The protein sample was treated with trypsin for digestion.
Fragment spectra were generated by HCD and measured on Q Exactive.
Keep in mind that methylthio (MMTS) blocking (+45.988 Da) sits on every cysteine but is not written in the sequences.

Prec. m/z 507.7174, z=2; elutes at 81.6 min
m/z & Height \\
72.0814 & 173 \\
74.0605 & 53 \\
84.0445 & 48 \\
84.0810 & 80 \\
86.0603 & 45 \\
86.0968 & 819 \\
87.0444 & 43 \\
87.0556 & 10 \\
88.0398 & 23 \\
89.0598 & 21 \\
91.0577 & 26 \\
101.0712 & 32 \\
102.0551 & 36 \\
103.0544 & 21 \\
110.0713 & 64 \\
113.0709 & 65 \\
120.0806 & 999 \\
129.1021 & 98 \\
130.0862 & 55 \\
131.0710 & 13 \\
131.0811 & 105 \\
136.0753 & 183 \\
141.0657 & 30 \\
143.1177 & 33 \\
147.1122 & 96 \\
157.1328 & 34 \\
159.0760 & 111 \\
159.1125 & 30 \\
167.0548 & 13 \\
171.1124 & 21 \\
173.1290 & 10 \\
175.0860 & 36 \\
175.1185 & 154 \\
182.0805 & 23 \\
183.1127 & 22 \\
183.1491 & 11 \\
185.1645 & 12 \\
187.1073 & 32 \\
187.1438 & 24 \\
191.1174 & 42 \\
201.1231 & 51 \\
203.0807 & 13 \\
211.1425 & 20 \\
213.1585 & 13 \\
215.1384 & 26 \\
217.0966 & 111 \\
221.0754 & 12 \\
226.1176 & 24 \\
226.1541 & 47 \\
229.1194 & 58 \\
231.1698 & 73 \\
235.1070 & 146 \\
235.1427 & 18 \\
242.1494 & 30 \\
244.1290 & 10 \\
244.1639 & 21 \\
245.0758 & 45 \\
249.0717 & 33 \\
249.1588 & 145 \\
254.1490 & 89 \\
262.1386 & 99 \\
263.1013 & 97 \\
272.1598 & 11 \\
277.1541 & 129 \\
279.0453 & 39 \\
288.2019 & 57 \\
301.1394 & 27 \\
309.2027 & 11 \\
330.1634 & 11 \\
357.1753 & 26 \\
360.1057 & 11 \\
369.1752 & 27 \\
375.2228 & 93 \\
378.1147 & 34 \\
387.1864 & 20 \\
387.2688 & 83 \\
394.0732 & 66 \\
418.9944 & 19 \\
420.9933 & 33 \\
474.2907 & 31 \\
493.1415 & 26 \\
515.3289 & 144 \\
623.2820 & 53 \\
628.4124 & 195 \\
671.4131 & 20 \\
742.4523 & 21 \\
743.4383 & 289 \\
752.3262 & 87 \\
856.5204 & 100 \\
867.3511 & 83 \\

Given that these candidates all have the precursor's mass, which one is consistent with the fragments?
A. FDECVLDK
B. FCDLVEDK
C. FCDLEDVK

FDECVLDK, listed as A. b and y ions matched: 8 for A, 3 for B and 2 for C.

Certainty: 0.99
Fragment matches:
147.11 y1
262.14 y2
375.22 y3
474.29 y4
623.28 y5
752.33 y6
867.35 y7
263.10 b2
129.10 y1-H2O
130.09 y1-NH3
244.13 y2-H2O
235.11 a2
185.16 int VL-CO
201.12 int LD-CO
213.16 int VL
221.08 int CV-CO
229.12 int LD
245.08 int DE
249.07 int CV
279.05 int EC
360.11 int ECV-H2O
378.11 int ECV
394.07 int DEC
493.14 int DECV
72.08 immonium V
84.04 immonium E-H2O
84.08 immonium K-NH3
86.10 immonium L/I
88.04 immonium D
102.06 immonium E
120.08 immonium F